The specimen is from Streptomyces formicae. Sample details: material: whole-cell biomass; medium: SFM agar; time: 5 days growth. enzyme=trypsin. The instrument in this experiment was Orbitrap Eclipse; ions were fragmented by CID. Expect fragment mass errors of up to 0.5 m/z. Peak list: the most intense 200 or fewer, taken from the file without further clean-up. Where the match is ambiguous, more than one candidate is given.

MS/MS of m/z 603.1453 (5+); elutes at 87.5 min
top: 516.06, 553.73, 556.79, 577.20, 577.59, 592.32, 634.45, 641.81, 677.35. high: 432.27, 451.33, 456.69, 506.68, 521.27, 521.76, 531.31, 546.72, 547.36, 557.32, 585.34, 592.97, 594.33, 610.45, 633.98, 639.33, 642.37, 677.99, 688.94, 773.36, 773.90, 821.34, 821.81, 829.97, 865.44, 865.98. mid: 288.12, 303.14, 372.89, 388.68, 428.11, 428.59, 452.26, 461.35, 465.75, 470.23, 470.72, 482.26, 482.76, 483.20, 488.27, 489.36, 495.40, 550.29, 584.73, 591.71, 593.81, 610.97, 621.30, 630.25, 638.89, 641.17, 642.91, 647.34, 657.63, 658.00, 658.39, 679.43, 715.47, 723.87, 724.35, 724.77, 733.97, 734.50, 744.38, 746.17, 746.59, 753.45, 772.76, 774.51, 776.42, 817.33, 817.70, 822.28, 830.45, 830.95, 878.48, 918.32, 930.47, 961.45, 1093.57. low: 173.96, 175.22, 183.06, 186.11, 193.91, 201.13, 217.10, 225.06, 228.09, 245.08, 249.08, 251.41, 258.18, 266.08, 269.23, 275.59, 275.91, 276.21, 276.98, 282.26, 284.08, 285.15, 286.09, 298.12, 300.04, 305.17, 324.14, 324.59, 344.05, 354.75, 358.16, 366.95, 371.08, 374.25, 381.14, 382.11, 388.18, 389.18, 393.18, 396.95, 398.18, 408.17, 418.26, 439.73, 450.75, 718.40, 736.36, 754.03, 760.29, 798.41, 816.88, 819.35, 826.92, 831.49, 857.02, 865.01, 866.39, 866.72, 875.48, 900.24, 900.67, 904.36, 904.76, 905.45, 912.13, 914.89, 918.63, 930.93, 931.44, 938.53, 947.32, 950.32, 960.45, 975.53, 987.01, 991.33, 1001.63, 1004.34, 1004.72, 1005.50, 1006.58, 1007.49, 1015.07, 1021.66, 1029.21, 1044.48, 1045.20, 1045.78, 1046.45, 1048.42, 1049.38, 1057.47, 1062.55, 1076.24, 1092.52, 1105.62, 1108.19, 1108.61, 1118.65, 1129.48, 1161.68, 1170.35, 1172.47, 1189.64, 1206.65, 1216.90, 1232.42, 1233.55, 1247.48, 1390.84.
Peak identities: y(1) at 451.33 | y(2) at 550.29 | y(3) at 679.43 | y(4) at 776.42 | y(7)++ at 521.27 | y(8)++ at 556.79 | y(9)++ at 592.32 | y(10)++ at 641.81 | y(11)++ at 677.35 | y(12)++ at 733.97 | y(15)+++ at 584.73 | b(10)++ at 723.87 | b(11)++ at 773.36 | b(11)+++ at 516.06 | b(12)++ at 829.97 | b(12)+++ at 553.73 | b(13)++ at 865.44 | b(13)+++ at 577.59 | b(14)+++ at 610.45 | b(15)+++ at 634.45 | b(19)+++ at 746.17 | b(21)+++ at 821.81 | b(16)+++ or b(9)-H2O++ at 658.00 | y(1) isotope at 452.26
Peptide: [TMTpro]-HEPETHLIANVLAVAAGHAPEVK[TMTpro] (0.95)
Modifications: a TMTpro tag on the N-terminus and a TMTpro tag on K23
Theoretical neutral mass: 3010.6849 Da
Bond coverage: 12 of 22
Species: Streptomyces formicae
Residues whose order the peaks leave open: H1-I8, A9-N10, G17-A19